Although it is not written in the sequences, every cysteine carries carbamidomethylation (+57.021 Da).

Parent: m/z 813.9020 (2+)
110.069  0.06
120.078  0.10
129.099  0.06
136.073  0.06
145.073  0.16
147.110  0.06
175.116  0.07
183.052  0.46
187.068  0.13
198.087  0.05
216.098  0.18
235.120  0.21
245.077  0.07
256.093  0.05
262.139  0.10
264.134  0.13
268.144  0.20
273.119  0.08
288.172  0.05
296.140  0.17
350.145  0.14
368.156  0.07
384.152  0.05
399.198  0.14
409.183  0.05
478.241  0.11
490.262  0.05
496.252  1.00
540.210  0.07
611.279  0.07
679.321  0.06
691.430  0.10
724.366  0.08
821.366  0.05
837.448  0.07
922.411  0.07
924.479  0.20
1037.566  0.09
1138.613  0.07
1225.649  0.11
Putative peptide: ADSQSTLSILDPHDK
Conf.: 99%
Calculated mass: 1625.7897 Da
Precursor mass error: -0.1 ppm
Explained intensity: 53%
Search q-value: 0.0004
Neutral mass: 1625.789 Da
Order not shown by the fragments: A1-Q4, D14-K15
Identified fragments:
262.139,y2
399.198,y3
496.252,y4
611.279,y5
724.366,y6
837.448,y7
924.479,y8
1037.566,y9
1138.613,y10
1225.649,y11
478.241,y4-H2O
256.093,b3-H2O
384.152,b4-H2O
198.087,int SQ-H2O
216.098,int SQ
235.120,int PH
350.145,int DPH

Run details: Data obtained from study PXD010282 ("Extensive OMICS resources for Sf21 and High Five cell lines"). The study covers Spodoptera frugiperda and Trichoplusia ni. Experimental condition: strain: Sf21; material: cells; extract: tryptic peptides, high pH reversed-phase prefractionated; method: MaxQuant Andromeda peak list, HCD FTMS. Digestion enzyme: trypsin. These are deconvoluted peaks, so an ion of higher charge, the precursor included, can appear at its 1+ m/z.